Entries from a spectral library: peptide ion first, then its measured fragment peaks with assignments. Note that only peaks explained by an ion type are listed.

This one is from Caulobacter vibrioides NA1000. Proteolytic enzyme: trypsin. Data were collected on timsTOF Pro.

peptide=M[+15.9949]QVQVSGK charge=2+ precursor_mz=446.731
276.098 31 b2+
291.170 25 y3+
358.142 10 b3-NH3+
375.166 88 b3+
390.235 37 y4+
414.234 12 internal-VQVS
438.220 15 p-NH3++
500.285 42 y5-H2O+
501.273 92 y5-NH3+
518.290 29 y5+
617.361 50 y6+
727.395 9 y7-H2O+
728.396 100 y7-NH3+
Certainty: almost certain, 98%

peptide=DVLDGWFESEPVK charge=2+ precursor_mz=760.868
215.100 19 b2+
443.208 28 b4+
472.281 8 y4+
559.306 18 y5+
644.807 12 y11-H2O++
688.351 12 y6+
815.363 7 b7-H2O+
835.425 100 y7+
1021.484 10 y8+
1031.438 13 b9-H2O+
1078.522 28 y9+
1193.550 70 y10+
1306.627 46 y11+
Certainty: almost certain, 99%